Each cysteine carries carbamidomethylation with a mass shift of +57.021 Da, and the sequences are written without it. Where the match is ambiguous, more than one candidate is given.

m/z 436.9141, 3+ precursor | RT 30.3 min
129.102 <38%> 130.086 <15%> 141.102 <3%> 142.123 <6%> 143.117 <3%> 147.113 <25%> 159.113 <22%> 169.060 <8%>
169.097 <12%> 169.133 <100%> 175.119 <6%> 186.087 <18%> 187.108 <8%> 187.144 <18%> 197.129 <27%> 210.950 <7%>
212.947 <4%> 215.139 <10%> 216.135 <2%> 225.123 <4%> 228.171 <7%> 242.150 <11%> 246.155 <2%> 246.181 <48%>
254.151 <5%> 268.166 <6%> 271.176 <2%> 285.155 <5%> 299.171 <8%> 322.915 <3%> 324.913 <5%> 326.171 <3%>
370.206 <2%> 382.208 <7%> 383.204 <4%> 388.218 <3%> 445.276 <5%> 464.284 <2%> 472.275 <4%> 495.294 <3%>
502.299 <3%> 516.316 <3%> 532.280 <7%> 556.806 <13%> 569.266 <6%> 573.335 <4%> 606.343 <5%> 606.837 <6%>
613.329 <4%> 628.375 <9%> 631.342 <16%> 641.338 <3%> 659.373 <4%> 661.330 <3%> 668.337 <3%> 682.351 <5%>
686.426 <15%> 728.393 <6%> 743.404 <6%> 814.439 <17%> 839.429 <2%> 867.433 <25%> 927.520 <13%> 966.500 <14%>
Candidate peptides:
  PVGQLADRPEVK | 99%
PTMs: none | Calculated monoisotopic mass: 1307.7197 Da | Precursor mass error: +0.6 ppm | Intensity explained: 61% | Cleavages seen: 10 of 11 | Protein's organism: Homo sapiens | Observed mass: 1307.720 Da | Residues the ladder does not order: P9-E10
Peak labels:
y1-18	129.102
y1-17	130.086
y1	147.113
a2	169.133
internal GQ	186.087
b2	197.129
y2-18	228.171
internal QL	242.150
y2	246.181
b3	254.151
internal VGQ	285.155
internal GQL	299.171
internal PEV	326.171
internal GQLA	370.206
b4	382.208
internal RPE	383.204
y4	472.275
b5	495.294
b10^2	532.280
y10^2	556.806
y11^2	606.343
y5	628.375
y6	743.404
y7	814.439
y8	927.520

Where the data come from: The biological material was derived from Homo sapiens. Proteins were proteolysed with trypsin. The peptide ions were fragmented by HCD.